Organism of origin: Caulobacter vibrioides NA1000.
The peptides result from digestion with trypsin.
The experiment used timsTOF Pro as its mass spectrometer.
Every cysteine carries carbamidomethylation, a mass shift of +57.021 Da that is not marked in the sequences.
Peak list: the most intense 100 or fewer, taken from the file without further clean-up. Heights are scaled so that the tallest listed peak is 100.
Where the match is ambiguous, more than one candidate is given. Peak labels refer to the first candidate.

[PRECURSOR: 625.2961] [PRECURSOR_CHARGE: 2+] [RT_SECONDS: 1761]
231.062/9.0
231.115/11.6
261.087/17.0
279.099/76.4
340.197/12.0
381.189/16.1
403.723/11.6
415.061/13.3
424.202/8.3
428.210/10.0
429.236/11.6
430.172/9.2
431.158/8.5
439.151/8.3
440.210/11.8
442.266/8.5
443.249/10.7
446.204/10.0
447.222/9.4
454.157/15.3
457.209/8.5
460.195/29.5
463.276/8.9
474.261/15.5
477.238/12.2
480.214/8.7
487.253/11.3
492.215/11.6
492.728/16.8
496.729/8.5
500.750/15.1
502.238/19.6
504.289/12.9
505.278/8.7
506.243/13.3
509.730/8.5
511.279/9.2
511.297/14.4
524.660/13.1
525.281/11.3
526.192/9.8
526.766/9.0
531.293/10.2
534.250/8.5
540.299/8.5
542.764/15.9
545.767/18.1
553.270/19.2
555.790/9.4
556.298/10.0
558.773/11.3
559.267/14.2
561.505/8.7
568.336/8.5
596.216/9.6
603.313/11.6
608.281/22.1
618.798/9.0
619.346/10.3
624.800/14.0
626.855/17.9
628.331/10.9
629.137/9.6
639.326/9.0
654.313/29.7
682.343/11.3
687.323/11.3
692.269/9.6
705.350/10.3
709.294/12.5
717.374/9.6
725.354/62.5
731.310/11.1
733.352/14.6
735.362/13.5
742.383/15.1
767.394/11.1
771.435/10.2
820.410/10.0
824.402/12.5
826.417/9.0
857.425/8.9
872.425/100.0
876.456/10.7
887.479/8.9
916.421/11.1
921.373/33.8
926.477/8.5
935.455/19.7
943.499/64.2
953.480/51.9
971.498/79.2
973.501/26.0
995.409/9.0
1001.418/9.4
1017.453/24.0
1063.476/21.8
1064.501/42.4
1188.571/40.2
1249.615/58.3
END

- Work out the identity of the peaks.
  279.099 is y2 +ME; 1063.476 is y10; 553.270 is b6; 654.313 is b7 +T; 725.354 is b8 +A; 872.425 is b9 +F; 971.498 is b10 +V; 261.087 is y2-H2O; 953.480 is b10-H2O; 477.238 is b10-H2O 2+; 542.764 is b11-H2O 2+; 943.499 is a10

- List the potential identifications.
  SVGATHTAFVME - 0.99

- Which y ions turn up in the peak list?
  y2 and y10.